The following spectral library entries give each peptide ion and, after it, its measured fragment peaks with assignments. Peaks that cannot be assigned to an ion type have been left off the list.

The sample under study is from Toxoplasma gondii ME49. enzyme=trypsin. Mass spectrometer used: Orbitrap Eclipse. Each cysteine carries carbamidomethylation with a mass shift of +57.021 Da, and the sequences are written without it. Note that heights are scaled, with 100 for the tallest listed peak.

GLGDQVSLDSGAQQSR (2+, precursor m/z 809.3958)
101.070	2	imm(Q)
143.117	10	a2
171.112	6	b2
173.055	3	int. GD
175.118	6	y1
200.139	2	a3
228.134	4	b3
244.094	3	int. DQ
286.139	2	int. LGD
301.114	8	int. GDQ
325.150	2	b4-H2O
343.162	5	b4
390.213	3	y3
453.209	3	b5-H2O
454.196	3	b5-NH3
471.216	2	b5
518.269	3	y4
542.294	3	a6
552.279	3	b6-H2O
570.286	3	b6
589.306	2	y5
629.314	4	y12-H2O 2+
646.328	10	y6
733.359	38	y7
848.386	31	y8
961.468	22	y9
1030.489	3	y10-H2O
1031.470	4	y10-NH3
1048.501	100	y10
1147.570	31	y11
1258.604	4	y12-NH3
1275.626	7	y12
Confidence in the match: firm